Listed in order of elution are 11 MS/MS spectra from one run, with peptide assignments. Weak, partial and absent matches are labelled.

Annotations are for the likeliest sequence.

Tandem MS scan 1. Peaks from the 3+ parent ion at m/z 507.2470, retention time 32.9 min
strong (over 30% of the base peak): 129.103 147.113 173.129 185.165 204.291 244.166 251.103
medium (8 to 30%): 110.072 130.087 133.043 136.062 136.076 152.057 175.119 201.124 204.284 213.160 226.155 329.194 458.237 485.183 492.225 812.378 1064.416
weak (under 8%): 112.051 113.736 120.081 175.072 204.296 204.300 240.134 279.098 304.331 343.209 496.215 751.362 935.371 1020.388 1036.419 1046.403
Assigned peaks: -
Best hit: not identified

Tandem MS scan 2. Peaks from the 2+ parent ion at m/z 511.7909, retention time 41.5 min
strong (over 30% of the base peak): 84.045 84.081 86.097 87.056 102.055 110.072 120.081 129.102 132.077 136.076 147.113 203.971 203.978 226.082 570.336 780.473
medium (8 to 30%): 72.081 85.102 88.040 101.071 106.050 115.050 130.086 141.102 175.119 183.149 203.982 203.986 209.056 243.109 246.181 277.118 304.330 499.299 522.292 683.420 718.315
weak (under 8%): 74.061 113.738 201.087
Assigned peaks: y1 = 175.119, y4 = 499.299, y5 = 570.336, y6 = 683.420, y7 = 780.473, b2 = 243.109, b2-NH3 = 226.082, a1 = 87.056, immonium Q-NH3 = 84.045, immonium L/I = 86.097, immonium Q = 101.071
Best hit: NQPIAPNLR
Confidence: 0.95
Other candidates: -

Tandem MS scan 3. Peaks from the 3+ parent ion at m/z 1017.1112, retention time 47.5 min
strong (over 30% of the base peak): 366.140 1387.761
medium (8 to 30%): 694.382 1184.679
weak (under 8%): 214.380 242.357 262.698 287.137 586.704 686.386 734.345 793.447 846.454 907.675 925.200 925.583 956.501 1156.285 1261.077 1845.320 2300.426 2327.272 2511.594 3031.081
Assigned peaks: -
Best hit: none found

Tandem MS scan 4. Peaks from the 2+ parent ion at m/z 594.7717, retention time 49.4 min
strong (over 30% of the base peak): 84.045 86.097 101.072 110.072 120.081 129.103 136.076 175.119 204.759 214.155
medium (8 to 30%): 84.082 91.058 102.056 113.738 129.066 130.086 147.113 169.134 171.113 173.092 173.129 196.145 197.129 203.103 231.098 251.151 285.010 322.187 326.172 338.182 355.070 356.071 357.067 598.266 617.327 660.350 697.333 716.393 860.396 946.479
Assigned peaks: y1 = 175.119, y2 = 338.182, y4 = 598.266, y5 = 697.333, y6 = 860.396, a2 = 173.092, immonium E-H2O = 84.045, immonium Q = 101.072, immonium E = 102.056, immonium Y = 136.076
Best hit: AEQYVMEYR
Confidence: 0.85
Other candidates: another sequence or form, probability 0.15

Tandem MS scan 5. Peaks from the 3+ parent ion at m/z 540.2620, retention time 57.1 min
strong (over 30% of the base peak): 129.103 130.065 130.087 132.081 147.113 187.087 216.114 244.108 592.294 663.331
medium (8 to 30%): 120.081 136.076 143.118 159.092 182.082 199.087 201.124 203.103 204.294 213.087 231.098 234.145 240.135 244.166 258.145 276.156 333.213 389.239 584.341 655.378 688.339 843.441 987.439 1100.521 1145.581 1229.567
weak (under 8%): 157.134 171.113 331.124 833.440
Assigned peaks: y1 = 147.113, y2 = 276.156, y3 = 389.239, y9 = 1145.581, y11++ = 688.339, b2 = 244.108, y1-H2O = 129.103, y1-NH3 = 130.087, y2-H2O = 258.145, a2 = 216.114, immonium W = 159.092
Best hit: GWTEEQVREDIEK
Confidence: 0.90
Other candidates: -
Another precursor seems to contribute: KADIGVAMGIAGSDVSK, 3+, precursor 540.29. Ions: y2 = 234.145, y3 = 333.213, b6 = 584.341, y6 = 592.294, b7 = 655.378, y7 = 663.331, y9 = 833.440, b9 = 843.441

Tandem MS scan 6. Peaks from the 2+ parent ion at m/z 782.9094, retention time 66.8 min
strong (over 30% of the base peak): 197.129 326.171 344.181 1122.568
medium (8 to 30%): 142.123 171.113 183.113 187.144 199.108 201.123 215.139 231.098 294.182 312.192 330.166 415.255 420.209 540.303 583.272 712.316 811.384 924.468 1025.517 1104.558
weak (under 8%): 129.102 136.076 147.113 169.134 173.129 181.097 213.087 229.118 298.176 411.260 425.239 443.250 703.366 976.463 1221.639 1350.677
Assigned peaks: y1 = 147.113, y4 = 420.209, y5 = 583.272, y6 = 712.316, y7 = 811.384, y8 = 924.468, y9 = 1025.517, y10 = 1122.568, y11 = 1221.639, y12 = 1350.677, b2 = 215.139, b3 = 344.181, b4 = 443.250, b5 = 540.303, y1-H2O = 129.102, y10-H2O = 1104.558, b2-H2O = 197.129, b3-H2O = 326.171, b4-H2O = 425.239, a2 = 187.144, a4 = 415.255, internal PT-CO = 171.113, internal PT-H2O = 181.097, internal PT = 199.108, internal EV-CO = 201.123, internal TE-H2O = 213.087, internal EV = 229.118, internal TE = 231.098, internal PTI-H2O = 294.182, internal VPT = 298.176, internal PTI = 312.192, internal TEV = 330.166, internal VPTI = 411.260, internal PTIVEY = 703.366, immonium Y = 136.076
Best hit: LTEVPTIVEYGTDK
Confidence: 0.99
Other candidates: -

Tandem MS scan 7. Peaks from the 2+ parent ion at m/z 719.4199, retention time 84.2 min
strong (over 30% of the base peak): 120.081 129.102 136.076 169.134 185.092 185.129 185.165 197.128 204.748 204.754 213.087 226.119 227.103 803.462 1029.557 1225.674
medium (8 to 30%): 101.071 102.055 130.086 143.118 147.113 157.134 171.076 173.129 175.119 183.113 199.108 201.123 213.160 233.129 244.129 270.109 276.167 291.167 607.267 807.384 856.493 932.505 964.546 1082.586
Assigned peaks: y1 = 175.119, y7 = 803.462, y8 = 932.505, y9 = 1029.557, y11 = 1225.674, b2 = 213.160, a2 = 185.165, immonium E = 102.055
Best hit: VIPVPELSELSVR
Confidence: 0.95
Other candidates: -

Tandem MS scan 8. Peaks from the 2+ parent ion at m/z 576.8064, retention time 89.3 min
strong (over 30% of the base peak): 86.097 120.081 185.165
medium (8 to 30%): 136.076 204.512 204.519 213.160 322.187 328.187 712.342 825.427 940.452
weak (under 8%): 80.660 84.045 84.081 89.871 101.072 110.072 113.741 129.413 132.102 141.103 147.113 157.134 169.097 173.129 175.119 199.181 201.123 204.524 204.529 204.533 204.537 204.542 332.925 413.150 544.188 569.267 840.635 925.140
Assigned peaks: -
Best hit: unassigned

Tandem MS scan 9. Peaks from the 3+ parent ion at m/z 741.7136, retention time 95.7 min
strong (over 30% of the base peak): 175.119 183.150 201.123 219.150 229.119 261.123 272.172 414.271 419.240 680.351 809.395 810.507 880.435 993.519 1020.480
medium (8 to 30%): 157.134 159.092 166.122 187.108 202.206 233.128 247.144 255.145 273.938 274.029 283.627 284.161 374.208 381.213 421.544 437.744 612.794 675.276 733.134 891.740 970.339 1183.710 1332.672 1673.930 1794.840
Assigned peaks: -
Best hit: unidentified

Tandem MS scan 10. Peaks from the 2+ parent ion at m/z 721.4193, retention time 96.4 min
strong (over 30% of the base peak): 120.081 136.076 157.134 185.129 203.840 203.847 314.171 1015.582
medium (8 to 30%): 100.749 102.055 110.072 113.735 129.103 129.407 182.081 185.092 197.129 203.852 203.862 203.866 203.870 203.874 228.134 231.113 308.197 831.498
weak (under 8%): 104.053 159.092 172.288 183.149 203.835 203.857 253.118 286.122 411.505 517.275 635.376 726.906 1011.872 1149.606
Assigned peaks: y5 = 635.376, y7 = 831.498, y9 = 1015.582, b2 = 185.129, b3 = 314.171, y1-H2O = 129.103, a2 = 157.134, internal PS = 185.092, internal PV = 197.129, immonium E = 102.055, immonium F = 120.081
Best hit: AIEIPSPVLLDFK
Confidence: 0.75
Other candidates: another sequence or form, probability 0.25

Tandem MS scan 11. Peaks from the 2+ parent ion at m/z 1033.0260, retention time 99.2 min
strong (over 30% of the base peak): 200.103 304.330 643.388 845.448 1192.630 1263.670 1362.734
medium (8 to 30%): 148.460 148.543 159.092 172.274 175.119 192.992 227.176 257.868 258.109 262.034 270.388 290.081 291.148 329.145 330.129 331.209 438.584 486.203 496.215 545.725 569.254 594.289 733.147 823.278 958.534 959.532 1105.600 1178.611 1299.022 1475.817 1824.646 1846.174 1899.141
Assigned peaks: y1 = 175.119, y3 = 331.209, y6 = 643.388, y8 = 845.448, y9 = 958.534, y10 = 1105.600, y11 = 1192.630, y12 = 1263.670, y13 = 1362.734, y14 = 1475.817, b2 = 200.103, b3 = 329.145, internal QE = 258.109, internal EC[Carbamidomethyl] = 290.081, y9 isotope = 959.532
Best hit: AQEC[Carbamidomethyl]TIVASFLSDQLAGVR
Confidence: 0.99
Other candidates: -

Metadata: Proteins were cut into peptides with trypsin. Spectra from Q Exactive.